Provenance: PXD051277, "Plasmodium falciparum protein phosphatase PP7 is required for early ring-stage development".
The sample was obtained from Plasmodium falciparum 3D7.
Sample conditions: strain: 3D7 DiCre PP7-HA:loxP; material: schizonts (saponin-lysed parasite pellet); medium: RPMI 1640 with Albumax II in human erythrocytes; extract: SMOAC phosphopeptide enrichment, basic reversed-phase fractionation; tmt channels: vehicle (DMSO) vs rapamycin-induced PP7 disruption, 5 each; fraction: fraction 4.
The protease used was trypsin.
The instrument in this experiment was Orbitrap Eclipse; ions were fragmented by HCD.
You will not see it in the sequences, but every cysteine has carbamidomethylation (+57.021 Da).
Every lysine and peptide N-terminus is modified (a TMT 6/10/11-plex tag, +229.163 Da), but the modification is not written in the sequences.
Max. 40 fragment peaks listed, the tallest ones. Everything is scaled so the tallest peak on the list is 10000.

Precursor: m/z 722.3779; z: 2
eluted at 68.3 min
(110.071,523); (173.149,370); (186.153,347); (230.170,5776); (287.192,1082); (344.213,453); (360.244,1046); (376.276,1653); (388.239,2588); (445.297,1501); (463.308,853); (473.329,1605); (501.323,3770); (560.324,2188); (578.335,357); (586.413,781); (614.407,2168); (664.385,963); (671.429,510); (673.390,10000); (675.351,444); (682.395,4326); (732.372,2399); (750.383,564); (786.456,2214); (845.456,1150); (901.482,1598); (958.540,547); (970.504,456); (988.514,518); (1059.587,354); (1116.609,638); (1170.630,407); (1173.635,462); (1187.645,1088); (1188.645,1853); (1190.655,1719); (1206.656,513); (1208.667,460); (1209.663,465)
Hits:
  GTLIGDDS(+79.97)K, 0.99
Chemical formula: C53[13C]8H105N12[15N]2O23P
Calculated monoisotopic mass: 1442.7424 Da
Error: -0.8 ppm
Intensity explained: 72%
Bond coverage: 8 of 8
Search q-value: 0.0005
From protein: DNA topoisomerase 2 (PF3D7_1433500, Q8ILC8)
Residues: 1436-1444
Protein's organism: Plasmodium falciparum
Fragment ions:
230.170 cleaved tag
287.192 b1
360.244 a2
376.276 y1
388.239 b2
445.297 y2-H3PO4
473.329 a3
501.323 b3
560.324 y3-H3PO4
586.413 a4
614.407 b4
671.429 b5
673.390 prec-H3PO4++
675.351 y4-H3PO4
732.372 y5-H3PO4
786.456 b6
845.456 y6-H3PO4
901.482 b7
958.540 y7-H3PO4
970.504 b8-H3PO4
1059.587 y8-H3PO4